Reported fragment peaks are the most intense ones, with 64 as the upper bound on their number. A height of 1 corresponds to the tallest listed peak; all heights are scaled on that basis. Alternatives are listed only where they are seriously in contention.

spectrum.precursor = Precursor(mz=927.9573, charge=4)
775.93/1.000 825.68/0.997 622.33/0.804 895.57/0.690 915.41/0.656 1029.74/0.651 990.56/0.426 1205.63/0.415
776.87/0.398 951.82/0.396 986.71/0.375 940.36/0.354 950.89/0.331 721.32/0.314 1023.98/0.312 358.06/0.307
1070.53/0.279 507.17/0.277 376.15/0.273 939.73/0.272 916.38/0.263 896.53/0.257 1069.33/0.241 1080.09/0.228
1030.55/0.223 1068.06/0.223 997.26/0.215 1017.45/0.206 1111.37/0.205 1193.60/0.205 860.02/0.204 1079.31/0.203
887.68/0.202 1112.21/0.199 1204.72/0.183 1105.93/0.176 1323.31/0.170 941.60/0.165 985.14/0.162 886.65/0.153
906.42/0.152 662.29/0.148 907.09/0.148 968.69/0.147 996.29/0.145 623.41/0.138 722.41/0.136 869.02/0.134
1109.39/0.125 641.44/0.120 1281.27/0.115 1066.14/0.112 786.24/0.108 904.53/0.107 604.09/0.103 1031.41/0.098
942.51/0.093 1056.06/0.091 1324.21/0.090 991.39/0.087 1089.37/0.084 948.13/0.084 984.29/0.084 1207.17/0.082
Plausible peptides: {"(+229.16)-QPPSAQTGLDVQVVSAAGDSGTMSQDTEVDMK(+229.16) at M+1": "65%", "(+229.16)-QPPSAQTGLDVQVVSAAGDSGTMSQ(+0.98)DTEVDMK(+229.16)": "15%", "something else": "20%"}
The extra dalton could be deamidation or an isotope peak.
Measured neutral mass: 3707.800 Da (M+1 peak)
What each peak is (best match):
775.93/1.000 [unassigned] 825.68/0.997 [unassigned] 622.33/0.804 [y3] 895.57/0.690 [b16-H2O^2] 915.41/0.656 [y15^2] 1029.74/0.651 [y18^2] 990.56/0.426 [unassigned] 1205.63/0.415 [unassigned]
776.87/0.398 [unassigned] 951.82/0.396 [unassigned] 986.71/0.375 [y17^2] 940.36/0.354 [b17^2] 950.89/0.331 [y16^2] 721.32/0.314 [y4] 1023.98/0.312 [unassigned] 358.06/0.307 [b1]
1070.53/0.279 [unassigned] 507.17/0.277 [y2] 376.15/0.273 [y1] 939.73/0.272 [unassigned] 916.38/0.263 [unassigned] 896.53/0.257 [unassigned] 1069.33/0.241 [b20^2] 1080.09/0.228 [unassigned]
1030.55/0.223 [unassigned] 1068.06/0.223 [unassigned] 997.26/0.215 [unassigned] 1017.45/0.206 [unassigned] 1111.37/0.205 [unassigned] 1193.60/0.205 [unassigned] 860.02/0.204 [unassigned] 1079.31/0.203 [y19^2]
887.68/0.202 [unassigned] 1112.21/0.199 [unassigned] 1204.72/0.183 [unassigned] 1105.93/0.176 [unassigned] 1323.31/0.170 [unassigned] 941.60/0.165 [unassigned] 985.14/0.162 [unassigned] 886.65/0.153 [unassigned]
906.42/0.152 [unassigned] 662.29/0.148 [unassigned] 907.09/0.148 [unassigned] 968.69/0.147 [b18^2] 996.29/0.145 [b8] 623.41/0.138 [y3+i] 722.41/0.136 [y4+i] 869.02/0.134 [unassigned]
1109.39/0.125 [b9] 641.44/0.120 [y9^2] 1281.27/0.115 [unassigned] 1066.14/0.112 [unassigned] 786.24/0.108 [unassigned] 904.53/0.107 [b16^2] 604.09/0.103 [unassigned] 1031.41/0.098 [unassigned]
942.51/0.093 [unassigned] 1056.06/0.091 [unassigned] 1324.21/0.090 [unassigned] 991.39/0.087 [unassigned] 1089.37/0.084 [unassigned] 948.13/0.084 [unassigned] 984.29/0.084 [unassigned] 1207.17/0.082 [unassigned]

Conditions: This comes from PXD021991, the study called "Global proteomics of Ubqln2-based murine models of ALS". The study's record names Homo sapiens and Mus musculus. Sample conditions: material: hippocampus; tmt channels: Ubqln2 knockout and wild type littermates mixed; method: TMT10-plex SPS-MS3, Orbitrap Fusion; fraction: 9. Digestion was done with trypsin. The data were collected using CID fragmentation. Fragment tolerance: 0.5 m/z.